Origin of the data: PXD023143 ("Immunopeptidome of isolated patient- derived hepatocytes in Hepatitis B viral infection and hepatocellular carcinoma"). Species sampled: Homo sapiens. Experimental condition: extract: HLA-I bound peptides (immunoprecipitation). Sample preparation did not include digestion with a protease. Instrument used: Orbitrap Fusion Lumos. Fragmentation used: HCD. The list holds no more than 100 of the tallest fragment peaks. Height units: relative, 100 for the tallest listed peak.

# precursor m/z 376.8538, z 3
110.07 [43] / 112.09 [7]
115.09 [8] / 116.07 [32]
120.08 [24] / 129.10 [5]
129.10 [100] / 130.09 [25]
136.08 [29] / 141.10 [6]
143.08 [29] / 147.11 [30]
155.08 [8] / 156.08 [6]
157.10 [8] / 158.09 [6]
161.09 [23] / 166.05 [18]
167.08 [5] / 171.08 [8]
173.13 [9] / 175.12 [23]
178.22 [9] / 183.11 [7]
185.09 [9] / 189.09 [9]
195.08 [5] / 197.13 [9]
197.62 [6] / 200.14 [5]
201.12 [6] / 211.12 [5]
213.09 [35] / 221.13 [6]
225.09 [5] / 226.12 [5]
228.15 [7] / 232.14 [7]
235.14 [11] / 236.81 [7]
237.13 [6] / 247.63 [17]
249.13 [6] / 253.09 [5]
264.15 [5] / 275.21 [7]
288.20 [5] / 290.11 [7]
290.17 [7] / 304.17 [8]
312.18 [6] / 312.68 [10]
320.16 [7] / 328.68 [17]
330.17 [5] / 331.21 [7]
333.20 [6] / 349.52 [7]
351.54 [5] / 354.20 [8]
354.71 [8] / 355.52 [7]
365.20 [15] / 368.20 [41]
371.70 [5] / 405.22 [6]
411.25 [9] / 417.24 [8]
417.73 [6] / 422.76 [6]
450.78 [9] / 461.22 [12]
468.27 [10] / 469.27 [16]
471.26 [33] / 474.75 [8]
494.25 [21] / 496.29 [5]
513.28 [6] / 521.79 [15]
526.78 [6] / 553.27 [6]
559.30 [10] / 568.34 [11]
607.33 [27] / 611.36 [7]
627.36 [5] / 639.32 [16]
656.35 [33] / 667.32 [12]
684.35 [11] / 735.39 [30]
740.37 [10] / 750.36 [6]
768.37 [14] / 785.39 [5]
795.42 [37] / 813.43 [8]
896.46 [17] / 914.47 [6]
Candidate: ARHELQVEM[+15.9949]
Estimated probability: 99%
Alternatives: none found
Mods: oxidation on M9
Explained intensity: 20%
Bonds covered: 7 of 8
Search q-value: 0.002
Protein: Protein diaphanous homolog 1 (DIAPH1, O60610)
Location: 494-502
Protein's organism: Homo sapiens
Order not fixed by the main ion series: A1-R2
Peak labels: 110.07 = H immonium, 368.20 = b6++, 735.39 = b6, 607.33 = b5, 494.25 = b4, 166.05 = y1, 247.63 = b4++, 365.20 = b3, 304.17 = b5++, 228.15 = b2, 355.52 = precursor-CH4SO+++, 112.09 = R-NH3 immonium, 417.73 = b7++, 330.17 = y3-CH4SO, 211.12 = b2-NH3